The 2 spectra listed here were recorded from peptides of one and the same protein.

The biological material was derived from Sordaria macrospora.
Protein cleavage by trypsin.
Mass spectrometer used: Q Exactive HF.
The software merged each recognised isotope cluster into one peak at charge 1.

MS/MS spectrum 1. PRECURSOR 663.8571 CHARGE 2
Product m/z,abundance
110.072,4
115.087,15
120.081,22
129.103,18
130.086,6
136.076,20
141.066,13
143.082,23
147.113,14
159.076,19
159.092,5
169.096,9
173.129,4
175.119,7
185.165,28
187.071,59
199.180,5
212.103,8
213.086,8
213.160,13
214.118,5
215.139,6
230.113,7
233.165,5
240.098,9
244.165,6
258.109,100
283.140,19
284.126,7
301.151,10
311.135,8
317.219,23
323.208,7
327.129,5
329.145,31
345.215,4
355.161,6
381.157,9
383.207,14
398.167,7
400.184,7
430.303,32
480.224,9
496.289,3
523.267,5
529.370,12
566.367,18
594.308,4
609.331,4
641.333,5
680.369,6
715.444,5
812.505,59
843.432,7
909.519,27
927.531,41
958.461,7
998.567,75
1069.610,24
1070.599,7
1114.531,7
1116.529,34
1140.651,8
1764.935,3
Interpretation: ADAAAS[Formyl]PWVIGIK
Match probability: 90%
Other contenders: none found
Identified fragments:
y(1) +K 147.113
y(3) +GI 317.219
y(4) +I 430.303
y(5) +V 529.370
y(6) +W 715.444
y(7) +P 812.505
y(8) +S[Formyl] 927.531
y(9) +A 998.567
y(10) +A 1069.610
y(11) +A 1140.651
b(2) +AD 187.071
b(3) +A 258.109
b(4) +A 329.145
b(5) +A 400.184
y(1)-H2O 129.103
y(1)-NH3 130.086
y(8)-H2O 909.519
b(3)-H2O 240.098
b(4)-H2O 311.135
a(2) 159.076
a(3) 230.113
a(4) 301.151
int. AA-CO 115.087
int. AA 143.082
int. VI-CO 185.165
int. S[Formyl]P 213.086
int. VI 213.160
int. AAA 214.118
int. AS[Formyl]P 284.126
int. AAS[Formyl]P 355.161
int. PWV 383.207
int. PWVI 496.289
immonium W 159.092

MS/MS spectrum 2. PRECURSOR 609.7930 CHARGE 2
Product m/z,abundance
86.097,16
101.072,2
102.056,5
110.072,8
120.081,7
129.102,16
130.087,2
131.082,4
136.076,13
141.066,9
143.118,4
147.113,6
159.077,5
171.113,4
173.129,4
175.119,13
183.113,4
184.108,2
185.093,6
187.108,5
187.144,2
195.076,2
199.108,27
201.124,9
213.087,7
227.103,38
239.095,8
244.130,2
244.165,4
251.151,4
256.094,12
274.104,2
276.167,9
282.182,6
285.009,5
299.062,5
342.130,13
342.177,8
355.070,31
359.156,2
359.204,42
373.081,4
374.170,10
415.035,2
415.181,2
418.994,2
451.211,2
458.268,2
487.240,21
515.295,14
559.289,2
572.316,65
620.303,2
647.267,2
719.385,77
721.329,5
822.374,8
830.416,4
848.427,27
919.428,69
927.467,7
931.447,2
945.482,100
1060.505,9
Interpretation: ASDPEFGGVPSR
Match probability: 99%
Other contenders: none found
Identified fragments:
y(1) +R 175.119
y(3) +PS 359.204
y(4) +V 458.268
y(5) +G 515.295
y(6) +G 572.316
y(7) +F 719.385
y(8) +E 848.427
y(9) +P 945.482
y(10) +D 1060.505
b(2) +AS 159.077
b(3) +D 274.104
b(6) +PEF 647.267
y(3)-NH3 342.177
y(8)-H2O 830.416
y(9)-H2O 927.467
b(2)-H2O 141.066
b(3)-H2O 256.094
a(2) 131.082
int. PS 185.093
int. PE-CO 199.108
int. DP 213.087
int. PE 227.103
int. DPE 342.130
int. PEF 374.170
immonium E 102.056
immonium F 120.081

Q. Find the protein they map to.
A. Amino acid permease/ SLC12A domain-containing protein (SMACR_09625, A0A8S8ZFP5).

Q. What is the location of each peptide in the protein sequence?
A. ASDPEFGGVPSR (8-19), ADAAASPWVIGIK (327-339).

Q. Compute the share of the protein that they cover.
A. Coverage = 25/568 residues = 4%.